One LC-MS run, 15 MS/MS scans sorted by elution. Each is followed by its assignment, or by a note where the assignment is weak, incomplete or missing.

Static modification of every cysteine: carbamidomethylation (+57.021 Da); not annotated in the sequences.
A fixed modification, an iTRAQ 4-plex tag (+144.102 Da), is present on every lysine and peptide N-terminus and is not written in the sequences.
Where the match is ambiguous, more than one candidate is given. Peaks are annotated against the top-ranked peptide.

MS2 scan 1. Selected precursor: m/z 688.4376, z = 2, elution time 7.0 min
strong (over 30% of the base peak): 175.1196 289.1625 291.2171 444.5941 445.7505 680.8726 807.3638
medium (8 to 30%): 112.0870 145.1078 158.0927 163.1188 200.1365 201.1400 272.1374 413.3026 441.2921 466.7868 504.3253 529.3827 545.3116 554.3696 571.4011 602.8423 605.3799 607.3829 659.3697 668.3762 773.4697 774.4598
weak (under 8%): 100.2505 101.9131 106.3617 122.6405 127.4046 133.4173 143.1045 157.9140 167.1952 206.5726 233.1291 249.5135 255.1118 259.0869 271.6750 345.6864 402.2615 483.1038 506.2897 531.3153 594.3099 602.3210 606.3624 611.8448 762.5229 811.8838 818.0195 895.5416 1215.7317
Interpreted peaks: none made
Candidate sequences: unassigned

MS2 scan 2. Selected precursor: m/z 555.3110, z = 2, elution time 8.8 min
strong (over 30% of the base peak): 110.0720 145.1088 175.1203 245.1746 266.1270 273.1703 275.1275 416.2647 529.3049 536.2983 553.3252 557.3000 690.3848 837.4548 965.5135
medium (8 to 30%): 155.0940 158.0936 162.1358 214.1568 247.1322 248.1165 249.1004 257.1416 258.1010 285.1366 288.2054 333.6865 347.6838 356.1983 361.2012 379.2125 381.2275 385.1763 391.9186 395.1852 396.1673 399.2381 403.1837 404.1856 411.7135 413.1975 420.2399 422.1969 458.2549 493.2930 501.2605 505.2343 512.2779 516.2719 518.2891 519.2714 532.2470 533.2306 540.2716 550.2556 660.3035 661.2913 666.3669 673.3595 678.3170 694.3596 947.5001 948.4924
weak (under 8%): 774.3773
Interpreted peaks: y1 +R = 175.1203, y2 +L = 288.2054, y3 +Q = 416.2647, y4 +H = 553.3252, y5 +H = 690.3848, y6 +F = 837.4548, b1 +Q = 273.1703, b2 +F = 420.2399, b3 +H = 557.3000, b4 +H = 694.3596, b4(2+) = 347.6838, b5(2+) +Q = 411.7135, y1-NH3 = 158.0936, y3-NH3 = 399.2381, y4-NH3 = 536.2983, y5-NH3 = 673.3595, b3-NH3 = 540.2716, a1 = 245.1746, a3 = 529.3049, a4 = 666.3669, int. HH-CO = 247.1322, int. FH-CO = 257.1416, int. HQ = 266.1270, int. HH = 275.1275, int. FH = 285.1366, int. HQL = 379.2125, int. HHQ = 403.1837, int. FHH = 422.1969, int. HHQL = 516.2719, int. FHHQ = 550.2556, imm H = 110.0720, whole tag = 145.1088
Candidate sequences:
- QFHHQLR | confident, 99%

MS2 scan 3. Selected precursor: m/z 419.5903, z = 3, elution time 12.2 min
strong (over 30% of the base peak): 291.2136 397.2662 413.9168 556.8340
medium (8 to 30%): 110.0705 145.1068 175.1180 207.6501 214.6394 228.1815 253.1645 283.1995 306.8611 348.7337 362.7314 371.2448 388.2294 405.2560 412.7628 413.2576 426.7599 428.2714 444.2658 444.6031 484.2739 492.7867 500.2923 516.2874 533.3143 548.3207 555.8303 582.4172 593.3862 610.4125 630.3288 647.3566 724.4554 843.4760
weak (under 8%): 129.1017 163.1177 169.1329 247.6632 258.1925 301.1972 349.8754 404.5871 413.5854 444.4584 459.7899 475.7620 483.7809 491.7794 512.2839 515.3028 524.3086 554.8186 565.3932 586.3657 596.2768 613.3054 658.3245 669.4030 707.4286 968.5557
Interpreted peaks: y1 +K = 291.2136, y2 +N = 405.2560, y3 +Q = 533.3143, y4 +N = 647.3566, y6 +PV = 843.4760, y7(2+) +R = 500.2923, b1 +L = 258.1925, b2(2+) +R = 207.6501, b4 +PV = 610.4125, b5 +N = 724.4554, b5(2+) = 362.7314, b6(2+) +Q = 426.7599, b7(2+) +N = 483.7809, y2-NH3 = 388.2294, y3-H2O = 515.3028, y3-NH3 = 516.2874, y4-NH3 = 630.3288, y7-NH3(2+) = 491.7794, b2-NH3 = 397.2662, b3-NH3(2+) = 247.6632, b4-NH3 = 593.3862, b5-NH3 = 707.4286, a4 = 582.4172, prec-H2O(3+) = 413.5854, prec-NH3(3+) = 413.9168, whole tag = 145.1068
Candidate sequences:
- LRPVNQNK | confident, 99%

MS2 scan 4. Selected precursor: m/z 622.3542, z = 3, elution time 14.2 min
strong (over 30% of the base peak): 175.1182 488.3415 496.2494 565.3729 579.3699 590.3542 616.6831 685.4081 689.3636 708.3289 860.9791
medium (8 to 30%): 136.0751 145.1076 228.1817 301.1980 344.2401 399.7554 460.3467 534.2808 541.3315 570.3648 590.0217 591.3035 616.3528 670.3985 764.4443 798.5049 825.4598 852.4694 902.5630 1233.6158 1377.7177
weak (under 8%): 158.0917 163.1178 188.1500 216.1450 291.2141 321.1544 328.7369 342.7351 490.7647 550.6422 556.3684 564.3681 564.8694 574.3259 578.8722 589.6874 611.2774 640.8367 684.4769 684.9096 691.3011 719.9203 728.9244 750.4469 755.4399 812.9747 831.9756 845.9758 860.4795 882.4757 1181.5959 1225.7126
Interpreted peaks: y1 +R = 175.1182, y4 +SAY = 496.2494, y5 +D = 611.2774, y6 +P = 708.3289, y7(2+) +K = 490.7647, y8(2+) +S = 534.2808, y9 +N = 1181.5959, y9(2+) = 591.3035, y10(2+) +V = 640.8367, y11 +P = 1377.7177, y11(2+) = 689.3636, y12(2+) +K = 825.4598, y12(3+) = 550.6422, b1 +A = 216.1450, b2 +K = 488.3415, b4(2+) +PV = 342.7351, b5 +N = 798.5049, b5(2+) = 399.7554, b7(2+) +SK = 579.3699, b9(2+) +PD = 685.4081, b10(2+) +S = 728.9244, b11(2+) +A = 764.4443, b12(2+) +Y = 845.9758, y1-NH3 = 158.0917, y2-NH3 = 321.1544, y6-NH3 = 691.3011, b7-H2O(2+) = 570.3648, b10-H2O(2+) = 719.9203, b11-H2O(2+) = 755.4399, a1 = 188.1500, a2 = 460.3467, prec-H2O(3+) = 616.3528, prec-NH3(3+) = 616.6831, int. PVNSK = 670.3985, imm Y = 136.0751, whole tag = 145.1076
Candidate sequences:
- AKPVNSKPDSAYR | confident, 99%

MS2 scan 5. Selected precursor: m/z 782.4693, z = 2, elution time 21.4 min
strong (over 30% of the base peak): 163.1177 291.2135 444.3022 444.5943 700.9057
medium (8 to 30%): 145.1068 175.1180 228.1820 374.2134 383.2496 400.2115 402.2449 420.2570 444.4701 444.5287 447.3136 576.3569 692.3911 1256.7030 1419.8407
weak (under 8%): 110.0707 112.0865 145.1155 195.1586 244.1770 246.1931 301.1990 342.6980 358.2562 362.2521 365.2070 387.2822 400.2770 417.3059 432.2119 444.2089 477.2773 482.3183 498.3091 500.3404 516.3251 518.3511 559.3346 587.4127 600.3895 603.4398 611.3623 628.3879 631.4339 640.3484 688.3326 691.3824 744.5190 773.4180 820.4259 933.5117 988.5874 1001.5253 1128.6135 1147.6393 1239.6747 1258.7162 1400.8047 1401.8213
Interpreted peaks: y1 +R = 175.1180, y2 +K = 447.3136, y3 +E = 576.3569, y4 +D = 691.3824, y5 +E = 820.4259, y6 +L = 933.5117, y8 +TI = 1147.6393, b1 +K = 417.3059, b2 +T = 518.3511, b3 +I = 631.4339, b4 +L = 744.5190, b6 +ED = 988.5874, b2-H2O = 500.3404, a3 = 603.4398, imm R-NH3 = 112.0865, whole tag = 145.1068
Candidate sequences:
- KTILEDEKR | confident, 98%

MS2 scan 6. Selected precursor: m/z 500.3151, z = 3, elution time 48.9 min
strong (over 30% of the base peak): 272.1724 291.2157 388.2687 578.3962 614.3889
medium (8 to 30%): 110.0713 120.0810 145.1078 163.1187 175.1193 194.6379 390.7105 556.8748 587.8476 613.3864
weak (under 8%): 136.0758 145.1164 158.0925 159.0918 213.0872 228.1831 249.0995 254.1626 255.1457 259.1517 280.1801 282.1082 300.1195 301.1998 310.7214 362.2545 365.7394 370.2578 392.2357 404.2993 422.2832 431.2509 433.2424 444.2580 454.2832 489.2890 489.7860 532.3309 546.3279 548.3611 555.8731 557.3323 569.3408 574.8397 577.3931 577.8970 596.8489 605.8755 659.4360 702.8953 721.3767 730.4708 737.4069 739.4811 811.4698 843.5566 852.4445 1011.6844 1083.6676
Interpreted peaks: y1 +R = 175.1193, y2 +P = 272.1724, b3 +KLE = 659.4360, b4 +A = 730.4708, b4(2+) = 365.7394, b5 +L = 843.5566, b5(2+) = 422.2832, b7(2+) +IR = 556.8748, b8(2+) +D = 614.3889, y1-NH3 = 158.0925, y2-H2O = 254.1626, y2-NH3 = 255.1457, b7-NH3(2+) = 548.3611, b8-NH3(2+) = 605.8755, int. DP = 213.0872, whole tag = 145.1078
Candidate sequences:
- KLEALIRDPR | fairly confident, 85%

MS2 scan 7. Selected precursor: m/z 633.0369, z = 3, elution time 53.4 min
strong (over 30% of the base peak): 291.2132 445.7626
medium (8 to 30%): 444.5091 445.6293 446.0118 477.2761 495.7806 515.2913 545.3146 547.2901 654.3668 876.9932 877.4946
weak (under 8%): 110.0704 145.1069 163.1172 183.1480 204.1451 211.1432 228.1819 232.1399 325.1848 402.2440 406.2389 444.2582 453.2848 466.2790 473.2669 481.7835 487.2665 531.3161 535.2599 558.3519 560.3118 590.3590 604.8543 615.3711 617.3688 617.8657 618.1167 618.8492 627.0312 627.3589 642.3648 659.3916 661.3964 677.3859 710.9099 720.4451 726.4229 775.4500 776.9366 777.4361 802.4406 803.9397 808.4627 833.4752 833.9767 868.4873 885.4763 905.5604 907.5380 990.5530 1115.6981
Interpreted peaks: y1 +K = 291.2132, y2 +D = 406.2389, y3 +A = 477.2761, y4 +I = 590.3590, y5 +A = 661.3964, y6 +F = 808.4627, y7 +V = 907.5380, y13(2+) = 776.9366, y14(2+) +L = 833.4752, b1 +S = 232.1399, b3 +LG = 402.2440, b5 +TR = 659.3916, b8 +PPH = 990.5530, b8(2+) = 495.7806, b9(2+) +V = 545.3146, b10(2+) +F = 618.8492, b11(2+) +A = 654.3668, b12(2+) +I = 710.9099, b14(2+) +AD = 803.9397, b5-NH3 = 642.3648, b8-NH3(2+) = 487.2665, a1 = 204.1451, prec-H2O(3+) = 627.0312, prec-NH3(3+) = 627.3589, imm H = 110.0704, whole tag = 145.1069, y13(2+) iso1 = 777.4361, y14(2+) iso1 = 833.9767
Candidate sequences:
- SLGTRPPHVFAIADK | confident, 99%

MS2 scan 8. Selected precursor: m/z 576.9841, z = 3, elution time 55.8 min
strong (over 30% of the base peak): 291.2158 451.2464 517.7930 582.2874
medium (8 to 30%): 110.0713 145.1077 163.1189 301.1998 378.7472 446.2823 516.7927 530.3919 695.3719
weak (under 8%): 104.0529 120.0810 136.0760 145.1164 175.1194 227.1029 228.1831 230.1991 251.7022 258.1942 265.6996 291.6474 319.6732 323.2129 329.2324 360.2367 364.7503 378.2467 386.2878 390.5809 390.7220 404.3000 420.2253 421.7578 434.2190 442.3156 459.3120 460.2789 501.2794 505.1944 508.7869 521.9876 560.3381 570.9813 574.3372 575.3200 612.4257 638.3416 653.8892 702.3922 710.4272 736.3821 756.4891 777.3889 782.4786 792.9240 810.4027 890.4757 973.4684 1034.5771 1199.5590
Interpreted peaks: y1 +K = 291.2158, y2 +C = 451.2464, y3 +M = 582.2874, y3(2+) = 291.6474, y4 +I = 695.3719, y5 +D = 810.4027, y6 +Y = 973.4684, y8 +PE = 1199.5590, y9(2+) +K = 736.3821, b1 +L = 258.1942, b2 +K = 530.3919, b2(2+) = 265.6996, b4 +PE = 756.4891, b4(2+) = 378.7472, b5(2+) +Y = 460.2789, b6 +D = 1034.5771, b6(2+) = 517.7930, b7(2+) +I = 574.3372, y2-NH3 = 434.2190, b6-H2O(2+) = 508.7869, a1 = 230.1991, prec-H2O(3+) = 570.9813, int. PE = 227.1029, int. PEYD = 505.1944, imm M = 104.0529, imm Y = 136.0760, whole tag = 145.1077
Candidate sequences:
- LKPEYDIMCK | confident, 99%

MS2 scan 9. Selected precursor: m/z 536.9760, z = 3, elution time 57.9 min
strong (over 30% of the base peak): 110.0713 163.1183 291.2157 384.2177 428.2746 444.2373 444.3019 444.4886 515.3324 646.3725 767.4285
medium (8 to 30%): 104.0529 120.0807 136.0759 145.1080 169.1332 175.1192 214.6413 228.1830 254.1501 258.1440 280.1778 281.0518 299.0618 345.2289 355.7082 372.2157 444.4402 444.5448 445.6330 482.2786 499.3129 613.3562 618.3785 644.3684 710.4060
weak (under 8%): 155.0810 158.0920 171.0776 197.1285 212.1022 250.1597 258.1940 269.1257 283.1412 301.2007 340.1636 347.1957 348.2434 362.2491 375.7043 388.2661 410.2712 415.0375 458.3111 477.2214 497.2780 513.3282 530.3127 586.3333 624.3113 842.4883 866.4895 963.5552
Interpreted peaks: y1 +K = 291.2157, y2 +H = 428.2746, y2(2+) = 214.6413, y3 +A = 499.3129, y3(2+) = 250.1597, y4 +N = 613.3562, y5 +P = 710.4060, y5(2+) = 355.7082, y6 +G = 767.4285, y6(2+) = 384.2177, y7 +V = 866.4895, y8 +P = 963.5552, y8(2+) = 482.2786, b1 +I = 258.1940, b2 +S = 345.2289, b3 +L = 458.3111, b4 +G = 515.3324, b5 +M = 646.3725, b7 +PV = 842.4883, y5-NH3(2+) = 347.1957, y6-NH3(2+) = 375.7043, a5 = 618.3785, int. GP = 155.0810, int. PV-CO = 169.1332, int. PV = 197.1285, int. PN = 212.1022, int. PVG = 254.1501, int. SLG = 258.1440, int. GPN = 269.1257, int. PNA = 283.1412, int. GPNA = 340.1636, imm M = 104.0529, imm H = 110.0713, whole tag = 145.1080
Candidate sequences:
- ISLGMPVGPNAHK | confident, 99%

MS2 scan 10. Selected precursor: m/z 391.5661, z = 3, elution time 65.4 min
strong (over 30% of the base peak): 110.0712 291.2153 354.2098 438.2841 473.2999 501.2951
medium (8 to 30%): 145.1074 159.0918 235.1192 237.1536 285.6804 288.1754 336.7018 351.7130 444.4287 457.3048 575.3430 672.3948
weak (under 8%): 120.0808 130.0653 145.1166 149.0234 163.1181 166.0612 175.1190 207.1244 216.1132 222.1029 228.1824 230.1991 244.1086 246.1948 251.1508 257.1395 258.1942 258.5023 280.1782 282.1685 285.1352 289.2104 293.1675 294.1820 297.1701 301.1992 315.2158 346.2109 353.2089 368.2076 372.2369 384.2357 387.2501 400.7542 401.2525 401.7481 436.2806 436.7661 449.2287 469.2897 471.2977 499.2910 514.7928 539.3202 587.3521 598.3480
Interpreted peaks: y1 +K = 291.2153, y2 +F = 438.2841, y3 +H = 575.3430, y3(2+) = 288.1754, y4 +P = 672.3948, y4(2+) = 336.7018, b1 +I = 258.1942, b2 +G = 315.2158, b3 +W = 501.2951, b4 +P = 598.3480, b5(2+) +H = 368.2076, a1 = 230.1991, a3 = 473.2999, int. PH-CO = 207.1244, int. GW-CO = 216.1132, int. PH = 235.1192, int. GW = 244.1086, int. HF-CO = 257.1395, int. HF = 285.1352, imm H = 110.0712, imm F = 120.0808, imm W = 159.0918, whole tag = 145.1074
Candidate sequences:
- IGWPHFK | confident, 99%

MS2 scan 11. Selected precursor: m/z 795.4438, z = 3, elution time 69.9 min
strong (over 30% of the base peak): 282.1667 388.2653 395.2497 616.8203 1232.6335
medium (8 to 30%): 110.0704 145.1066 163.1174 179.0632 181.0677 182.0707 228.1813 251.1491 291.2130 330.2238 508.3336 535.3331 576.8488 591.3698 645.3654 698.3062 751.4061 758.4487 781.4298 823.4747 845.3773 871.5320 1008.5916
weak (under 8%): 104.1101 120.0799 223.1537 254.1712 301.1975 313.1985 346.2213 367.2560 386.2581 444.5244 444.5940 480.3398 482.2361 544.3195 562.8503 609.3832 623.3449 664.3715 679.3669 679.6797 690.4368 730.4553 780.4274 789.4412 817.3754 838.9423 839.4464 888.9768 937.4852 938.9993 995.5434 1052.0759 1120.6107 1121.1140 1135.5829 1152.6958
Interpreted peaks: y1 +K = 291.2130, y2 +P = 388.2653, y3 +F = 535.3331, y4 +E = 664.3715, y5 +S = 751.4061, y6 +W = 937.4852, y8 +PT = 1135.5829, y9 +P = 1232.6335, y9(2+) = 616.8203, y11(2+) +GK = 781.4298, y12(2+) +D = 838.9423, y14(2+) +TV = 938.9993, y15(2+) +I = 995.5434, y16(2+) +I = 1052.0759, b1 +H = 282.1667, b2 +I = 395.2497, b3 +I = 508.3336, b4 +T = 609.3832, b6 +VD = 823.4747, b8 +GK = 1152.6958, b8(2+) = 576.8488, b4-H2O = 591.3698, b5-H2O = 690.4368, a1 = 254.1712, a2 = 367.2560, a3 = 480.3398, prec-H2O(3+) = 789.4412, int. GK = 330.2238, int. PPTW = 482.2361, int. VDGK = 544.3195, int. PPTWSE = 698.3062, imm H = 110.0704, imm F = 120.0799, whole tag = 145.1066, y12(2+) iso1 = 839.4464
Candidate sequences:
- HIITVDGKPPTWSEFPK | confident, 99%

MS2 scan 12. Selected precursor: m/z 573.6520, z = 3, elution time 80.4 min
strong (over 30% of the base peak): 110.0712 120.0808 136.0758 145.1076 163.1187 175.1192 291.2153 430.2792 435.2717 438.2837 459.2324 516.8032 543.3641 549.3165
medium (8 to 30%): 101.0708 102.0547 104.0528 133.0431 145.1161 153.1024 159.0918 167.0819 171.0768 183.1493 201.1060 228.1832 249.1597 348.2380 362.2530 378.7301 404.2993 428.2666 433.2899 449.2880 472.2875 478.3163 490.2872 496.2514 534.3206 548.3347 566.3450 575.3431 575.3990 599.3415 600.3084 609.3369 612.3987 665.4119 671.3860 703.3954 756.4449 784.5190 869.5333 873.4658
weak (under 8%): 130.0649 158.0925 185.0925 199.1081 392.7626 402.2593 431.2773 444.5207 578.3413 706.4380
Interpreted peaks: none made
Candidate sequences: unknown

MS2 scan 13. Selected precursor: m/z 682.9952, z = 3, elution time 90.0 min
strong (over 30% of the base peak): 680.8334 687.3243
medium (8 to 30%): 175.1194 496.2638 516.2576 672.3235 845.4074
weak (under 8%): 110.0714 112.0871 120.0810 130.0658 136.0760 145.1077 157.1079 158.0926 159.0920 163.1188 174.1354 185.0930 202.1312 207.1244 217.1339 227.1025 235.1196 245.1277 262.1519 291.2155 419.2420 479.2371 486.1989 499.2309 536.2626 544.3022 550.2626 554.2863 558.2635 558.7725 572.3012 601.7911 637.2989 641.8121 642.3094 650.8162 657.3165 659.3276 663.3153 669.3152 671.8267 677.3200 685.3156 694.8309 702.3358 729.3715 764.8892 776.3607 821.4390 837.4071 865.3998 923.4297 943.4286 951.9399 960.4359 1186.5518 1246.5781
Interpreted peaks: y1 +R = 175.1194, y2 +S = 262.1519, y4 +PH = 496.2638, y5 +Y = 659.3276, y6 +W = 845.4074, y7 +D = 960.4359, y8(2+) +R = 558.7725, y10(2+) +PF = 680.8334, y14(2+) = 923.4297, b1 +G = 202.1312, b4 +PSW = 572.3012, b5 +D = 687.3243, b9(2+) = 601.7911, b10(2+) +W = 694.8309, b11(2+) +Y = 776.3607, y1-H2O = 157.1079, y1-NH3 = 158.0926, y2-NH3 = 245.1277, y4-NH3 = 479.2371, y8-NH3(2+) = 550.2626, y9-NH3 = 1246.5781, y10-H2O(2+) = 671.8267, y10-NH3(2+) = 672.3235, b4-H2O = 554.2863, b5-H2O = 669.3152, a1 = 174.1354, a4 = 544.3022, prec-NH3(3+) = 677.3200, int. PS = 185.0930, int. PH-CO = 207.1244, int. PH = 235.1196, int. PSWD = 486.1989, int. DPFR = 516.2576, int. PFRDW = 702.3358, int. PFRDWY = 865.3998, imm H = 110.0714, imm R-NH3 = 112.0871, imm F = 120.0810, imm Y = 136.0760, imm W = 159.0920, whole tag = 145.1077
Candidate sequences:
- GPSWDPFRDWYPHSR | confident, 99%

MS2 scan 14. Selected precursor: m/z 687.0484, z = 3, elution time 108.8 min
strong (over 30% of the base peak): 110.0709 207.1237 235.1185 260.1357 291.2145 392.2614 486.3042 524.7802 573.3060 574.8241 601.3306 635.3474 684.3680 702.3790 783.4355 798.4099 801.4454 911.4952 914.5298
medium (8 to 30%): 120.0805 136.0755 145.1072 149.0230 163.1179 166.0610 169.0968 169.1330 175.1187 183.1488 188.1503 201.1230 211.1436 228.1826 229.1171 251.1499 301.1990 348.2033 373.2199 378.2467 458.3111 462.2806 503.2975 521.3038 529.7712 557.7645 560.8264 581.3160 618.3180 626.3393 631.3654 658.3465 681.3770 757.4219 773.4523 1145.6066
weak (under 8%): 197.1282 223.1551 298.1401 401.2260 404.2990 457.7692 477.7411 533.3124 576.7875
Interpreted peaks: y1 +K = 291.2145, y2 +T = 392.2614, y3 +E = 521.3038, y4 +N = 635.3474, y5 +Y = 798.4099, y6 +L = 911.4952, y7(2+) +H = 524.7802, y8 +P = 1145.6066, y8(2+) = 573.3060, b1 +D = 260.1357, b2 +L = 373.2199, b3 +L = 486.3042, b4 +D = 601.3306, b5 +T = 702.3790, b6 +V = 801.4454, b7 +L = 914.5298, b9(2+) +PH = 574.8241, b10(2+) +L = 631.3654, y3-H2O = 503.2975, y4-NH3 = 618.3180, b5-H2O = 684.3680, b6-H2O = 783.4355, a3 = 458.3111, a6 = 773.4523, prec-NH3(3+) = 681.3770, int. LP-CO = 183.1488, int. TV = 201.1230, int. PH-CO = 207.1237, int. LP = 211.1436, int. HL-CO = 223.1551, int. LD = 229.1171, int. PH = 235.1185, int. HL = 251.1499, int. LPH = 348.2033, imm H = 110.0709, imm Y = 136.0755, whole tag = 145.1072
Candidate sequences:
- DLLDTVLPHLYNETK | confident, 99%

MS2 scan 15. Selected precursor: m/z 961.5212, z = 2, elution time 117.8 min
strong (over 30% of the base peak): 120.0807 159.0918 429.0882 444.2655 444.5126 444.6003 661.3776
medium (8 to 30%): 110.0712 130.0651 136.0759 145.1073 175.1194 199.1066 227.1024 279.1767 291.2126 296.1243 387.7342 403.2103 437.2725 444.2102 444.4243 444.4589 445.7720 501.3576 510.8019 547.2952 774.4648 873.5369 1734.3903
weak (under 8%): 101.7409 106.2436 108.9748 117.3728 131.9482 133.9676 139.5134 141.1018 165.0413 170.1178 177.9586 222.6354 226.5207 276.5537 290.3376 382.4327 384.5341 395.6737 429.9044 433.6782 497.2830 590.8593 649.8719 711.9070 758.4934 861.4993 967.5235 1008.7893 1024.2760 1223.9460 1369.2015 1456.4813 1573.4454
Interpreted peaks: none made
Candidate sequences: no confident match

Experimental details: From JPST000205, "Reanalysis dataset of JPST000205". The sample analysed here came from Homo sapiens. iTRAQ 4-plex labelled peptides from HCT116 clones, SCX fractionation, reversed-phase LC-MS/MS on LTQ Orbitrap Velos with HCD (and CID) fragmentation. Conditions of this sample: strain: HCT116; material: cells; health: colorectal cancer; itraq mix: metastatic clone (116, 117) vs non-metastatic parent clone (114, 115). Proteins were proteolysed with trypsin. Spectra from LTQ Orbitrap Velos.